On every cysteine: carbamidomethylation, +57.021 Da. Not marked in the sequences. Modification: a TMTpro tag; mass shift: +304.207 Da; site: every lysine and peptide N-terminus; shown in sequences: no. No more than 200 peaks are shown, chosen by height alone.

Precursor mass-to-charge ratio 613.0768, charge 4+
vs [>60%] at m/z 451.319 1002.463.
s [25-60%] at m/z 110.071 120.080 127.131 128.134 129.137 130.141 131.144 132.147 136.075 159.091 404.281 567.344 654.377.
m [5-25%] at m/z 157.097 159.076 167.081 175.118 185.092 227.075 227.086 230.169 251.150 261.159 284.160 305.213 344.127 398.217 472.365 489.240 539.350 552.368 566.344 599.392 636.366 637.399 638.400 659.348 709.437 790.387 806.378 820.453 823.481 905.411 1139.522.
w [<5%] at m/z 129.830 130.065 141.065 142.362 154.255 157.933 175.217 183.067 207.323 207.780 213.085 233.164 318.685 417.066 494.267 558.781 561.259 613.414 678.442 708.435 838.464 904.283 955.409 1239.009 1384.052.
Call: VYSPSVLFLHPDMGIGGAER
How sure: very high
Elemental formula: C105[13C]7H174N26[15N]2O31S
Calculated monoisotopic mass: 2448.2796 Da
Precursor mass error: -0.6 ppm
Intensity explained: 73%
Bond coverage: 11 of 19
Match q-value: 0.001
Protein match: Alpha-1,3/1,6-mannosyltransferase ALG2 (Alg2, A6KJG8)
Position in protein: 12-31
Organism: Rattus norvegicus
Identified fragments: 110.07 H immonium | 120.08 F immonium | 127.13 reporter | 128.13 reporter | 129.14 reporter | 130.14 reporter | 131.14 reporter | 132.15 reporter | 136.08 Y immonium | 157.10 int. SP-CO | 167.08 int. SP-H2O | 175.12 y1 | 185.09 int. SP | 213.09 int. PD | 233.16 int. LF-CO | 251.15 int. LH | 261.16 int. LF | 284.16 int. PSV | 305.21 intact tag | 344.13 int. PDM | 398.22 int. FLH | 404.28 b1 | 489.24 y5 | 539.35 a2 | 561.26 y11-H2O++ | 567.34 b2 | 636.37 b3-H2O | 654.38 b3 | 659.35 y7 | 790.39 y8 | 820.45 b5-H2O | 838.46 b5 | 905.41 y9 | 1002.46 y10 | 1139.52 y11

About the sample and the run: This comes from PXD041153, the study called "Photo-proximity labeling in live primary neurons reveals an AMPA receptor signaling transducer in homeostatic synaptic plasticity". Organism of origin: Rattus norvegicus. Photo-proximity labeling with antibody-conjugated flavin photocatalysts was used in live primary rat neurons to biotinylate and recover proteins near the GluA1 subunit of AMPA receptors. Enriched proteins were quantified by TMT multiplexed proteomics to find interactors, leading to a calcium sensor involved in homeostatic plasticity. Recorded for this sample: material: primary neurons. Enzyme used for proteolysis: trypsin. Mass spectrometer used: Orbitrap Exploris 480. The peak lists were processed by MaxQuant, which moves fragments of known charge to their 1+ m/z.